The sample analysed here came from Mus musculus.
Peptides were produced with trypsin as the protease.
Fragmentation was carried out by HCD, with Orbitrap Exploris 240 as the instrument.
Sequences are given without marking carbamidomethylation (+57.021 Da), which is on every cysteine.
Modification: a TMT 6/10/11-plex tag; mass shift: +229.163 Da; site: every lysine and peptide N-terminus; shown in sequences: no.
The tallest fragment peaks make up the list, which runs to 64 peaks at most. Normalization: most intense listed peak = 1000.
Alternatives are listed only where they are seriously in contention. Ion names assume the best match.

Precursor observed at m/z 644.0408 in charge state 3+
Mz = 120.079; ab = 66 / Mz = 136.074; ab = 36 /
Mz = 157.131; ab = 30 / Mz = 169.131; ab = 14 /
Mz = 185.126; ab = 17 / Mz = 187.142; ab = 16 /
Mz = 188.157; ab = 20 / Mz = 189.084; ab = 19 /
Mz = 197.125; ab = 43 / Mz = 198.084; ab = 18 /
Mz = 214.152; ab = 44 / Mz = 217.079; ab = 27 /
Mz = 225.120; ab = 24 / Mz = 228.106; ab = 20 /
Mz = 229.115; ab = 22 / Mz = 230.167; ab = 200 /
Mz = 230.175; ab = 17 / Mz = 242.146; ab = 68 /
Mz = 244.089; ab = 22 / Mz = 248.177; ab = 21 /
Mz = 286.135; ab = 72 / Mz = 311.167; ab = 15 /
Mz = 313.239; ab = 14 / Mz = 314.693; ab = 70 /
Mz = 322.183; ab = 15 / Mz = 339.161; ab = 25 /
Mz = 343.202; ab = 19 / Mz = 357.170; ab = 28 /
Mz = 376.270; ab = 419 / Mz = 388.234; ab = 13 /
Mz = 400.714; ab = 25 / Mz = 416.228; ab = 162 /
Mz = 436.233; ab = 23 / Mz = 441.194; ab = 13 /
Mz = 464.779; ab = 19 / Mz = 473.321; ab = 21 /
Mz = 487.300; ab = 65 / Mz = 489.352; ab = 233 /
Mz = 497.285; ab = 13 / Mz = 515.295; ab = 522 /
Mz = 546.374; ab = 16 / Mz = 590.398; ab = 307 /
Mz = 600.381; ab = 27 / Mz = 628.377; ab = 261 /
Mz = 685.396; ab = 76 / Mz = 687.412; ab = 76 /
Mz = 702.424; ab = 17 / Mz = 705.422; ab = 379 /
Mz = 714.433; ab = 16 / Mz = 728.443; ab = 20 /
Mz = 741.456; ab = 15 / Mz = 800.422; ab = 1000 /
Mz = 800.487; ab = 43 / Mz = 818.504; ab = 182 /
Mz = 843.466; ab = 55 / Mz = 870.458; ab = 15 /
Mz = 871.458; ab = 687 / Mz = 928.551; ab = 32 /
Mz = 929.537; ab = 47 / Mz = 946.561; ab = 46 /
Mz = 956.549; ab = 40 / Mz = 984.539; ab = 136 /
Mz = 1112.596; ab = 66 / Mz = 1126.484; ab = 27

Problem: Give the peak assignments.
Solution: 157.13 -> internal-AL-CO; 185.13 -> internal-AL; 189.08 -> internal-DT-CO; 214.15 -> internal-LQ-CO; 217.08 -> internal-DT; 229.12 -> internal-EV; 230.17 -> intact tag; 242.15 -> internal-LQ; 244.09 -> internal-GDA; 286.14 -> internal-LGD; 357.17 -> internal-QLD; 376.27 -> y1; 388.23 -> a2; 416.23 -> b2; 464.78 -> y6-H2O++; 487.30 -> a3; 489.35 -> y2; 497.29 -> b3-H2O; 515.30 -> b3; 590.40 -> y3; 600.38 -> a4; 628.38 -> b4; 685.40 -> b5; 687.41 -> y4-H2O; 705.42 -> y4; 800.42 -> b6; 800.49 -> y5-H2O; 818.50 -> y5; 843.47 -> a7; 871.46 -> b7; 928.55 -> y6-H2O; 929.54 -> y6-NH3; 946.56 -> y6; 956.55 -> a8; 984.54 -> b8; 1112.60 -> b9

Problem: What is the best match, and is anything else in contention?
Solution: GEVLGDALQLDTLK (0.99)